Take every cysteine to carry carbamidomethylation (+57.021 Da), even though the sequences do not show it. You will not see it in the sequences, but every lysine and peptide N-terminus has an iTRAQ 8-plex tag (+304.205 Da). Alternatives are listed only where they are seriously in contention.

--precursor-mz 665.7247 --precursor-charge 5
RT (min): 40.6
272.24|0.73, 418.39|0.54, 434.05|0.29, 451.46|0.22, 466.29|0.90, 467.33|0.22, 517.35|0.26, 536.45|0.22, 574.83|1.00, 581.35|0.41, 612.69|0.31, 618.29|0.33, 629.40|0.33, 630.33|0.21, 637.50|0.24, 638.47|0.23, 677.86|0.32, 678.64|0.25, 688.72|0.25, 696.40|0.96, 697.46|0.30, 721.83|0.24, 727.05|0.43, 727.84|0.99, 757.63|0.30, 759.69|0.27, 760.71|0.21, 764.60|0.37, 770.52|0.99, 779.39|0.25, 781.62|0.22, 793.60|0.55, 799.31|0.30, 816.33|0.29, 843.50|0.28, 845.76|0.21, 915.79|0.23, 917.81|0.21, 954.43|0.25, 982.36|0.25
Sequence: IVNGAYKHDDLQTDESSM[Oxidation]DDGHPR (confidence 0.99)
PTMs: oxidation on M18; Formula: C125[13C]14H218N40[15N]2O50S; Cleavages seen: 10 of 23; Precursor neutral mass: 3323.587 Da; Residues whose order the peaks leave open: N3-Q12, T13-E15, G21-H22, P23-R24
Ion assignments:
ion	m/z
y2	272.24
b1	418.39
y4	466.29
y4 iso1	467.33
b2	517.35
y5	581.35
y6	696.40
y6 iso1	697.46
b15 3+	770.52
b16 3+	799.31
y7	843.50
b19 3+	915.79
b12 2+	982.36

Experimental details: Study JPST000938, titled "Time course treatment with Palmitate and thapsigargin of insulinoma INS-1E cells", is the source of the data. The sample was sourced from Rattus rattus. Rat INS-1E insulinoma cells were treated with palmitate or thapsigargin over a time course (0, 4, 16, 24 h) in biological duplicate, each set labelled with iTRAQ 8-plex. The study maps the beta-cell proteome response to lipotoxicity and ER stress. Protease used: trypsin. Peptides were fragmented with CID and the spectra were recorded on LTQ Orbitrap Velos. MS2 resolution: low (0.5 m/z tolerance).